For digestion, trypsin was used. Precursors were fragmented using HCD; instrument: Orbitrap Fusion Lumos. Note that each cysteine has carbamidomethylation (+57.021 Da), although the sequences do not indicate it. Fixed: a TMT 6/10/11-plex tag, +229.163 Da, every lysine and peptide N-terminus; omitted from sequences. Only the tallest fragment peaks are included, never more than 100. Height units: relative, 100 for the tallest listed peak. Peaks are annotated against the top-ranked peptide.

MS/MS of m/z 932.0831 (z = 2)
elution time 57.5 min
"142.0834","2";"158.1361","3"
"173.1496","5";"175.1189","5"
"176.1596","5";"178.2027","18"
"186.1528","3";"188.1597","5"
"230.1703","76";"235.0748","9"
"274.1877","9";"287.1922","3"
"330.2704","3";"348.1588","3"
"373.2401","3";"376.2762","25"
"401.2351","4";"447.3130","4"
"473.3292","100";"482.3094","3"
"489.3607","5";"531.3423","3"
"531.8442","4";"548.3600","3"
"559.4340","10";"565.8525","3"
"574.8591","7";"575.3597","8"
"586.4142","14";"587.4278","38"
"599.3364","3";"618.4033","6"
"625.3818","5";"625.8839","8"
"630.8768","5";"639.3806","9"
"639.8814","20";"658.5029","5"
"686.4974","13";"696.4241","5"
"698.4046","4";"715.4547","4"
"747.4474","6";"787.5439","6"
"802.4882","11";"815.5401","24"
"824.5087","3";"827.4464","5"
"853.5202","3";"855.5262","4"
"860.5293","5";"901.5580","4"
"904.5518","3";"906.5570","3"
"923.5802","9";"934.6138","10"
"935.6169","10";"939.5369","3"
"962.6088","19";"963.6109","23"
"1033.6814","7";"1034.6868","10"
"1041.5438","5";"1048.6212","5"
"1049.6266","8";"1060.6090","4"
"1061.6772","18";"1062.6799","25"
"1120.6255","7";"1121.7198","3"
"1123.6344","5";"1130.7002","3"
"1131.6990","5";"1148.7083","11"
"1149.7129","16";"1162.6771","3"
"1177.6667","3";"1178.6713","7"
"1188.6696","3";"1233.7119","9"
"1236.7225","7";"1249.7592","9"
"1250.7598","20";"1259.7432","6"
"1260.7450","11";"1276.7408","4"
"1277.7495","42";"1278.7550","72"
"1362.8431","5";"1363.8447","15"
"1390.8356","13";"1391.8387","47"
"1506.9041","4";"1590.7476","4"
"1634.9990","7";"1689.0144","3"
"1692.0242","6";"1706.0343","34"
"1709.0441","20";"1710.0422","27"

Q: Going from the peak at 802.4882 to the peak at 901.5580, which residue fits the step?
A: gap=99.0698; residue=valine (V); residue mass=99.0684

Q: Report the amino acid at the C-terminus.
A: It is lysine (K).

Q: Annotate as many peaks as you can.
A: 376.2762: y1 +K, 473.3292: y2 +P, 586.4142: y3 +L, 715.4547: y4 +E, 802.4882: y5 +S, 901.5580: y6 +V, 1048.6212: y7 +F, 1177.6667: y8 +E, 1276.7408: y9 +V, 587.4278: b1 +K, 686.4974: b2 +V, 815.5401: b3 +E, 962.6088: b4 +F, 1061.6772: b5 +V, 531.3423: b5^2, 1148.7083: b6 +S, 574.8591: b6^2, 1277.7495: b7 +E, 639.3806: b7^2, 1390.8356: b8 +L, 1130.7002: b6-H2O, 565.8525: b6-H2O^2, 1259.7432: b7-H2O, 559.4340: a1, 658.5029: a2, 787.5439: a3, 934.6138: a4, 1033.6814: a5, 1249.7592: a7, 1362.8431: a8, 230.1703: tag ion, 575.3597: b6^2+i, 935.6169: a4+i, 963.6109: b4+i

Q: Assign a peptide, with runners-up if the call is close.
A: KVEFVSELPK
Posterior probability: 99%
Further peaks fit a co-eluting peptide: GNPTVEVDLYTAK (2+, m/z 933.03): 401.2351: b2, 447.3130: y2, 548.3600: y3, 599.3364: b4, 698.4046: b5, 824.5087: y5, 827.4464: b6, 939.5369: y6, 1041.5438: b8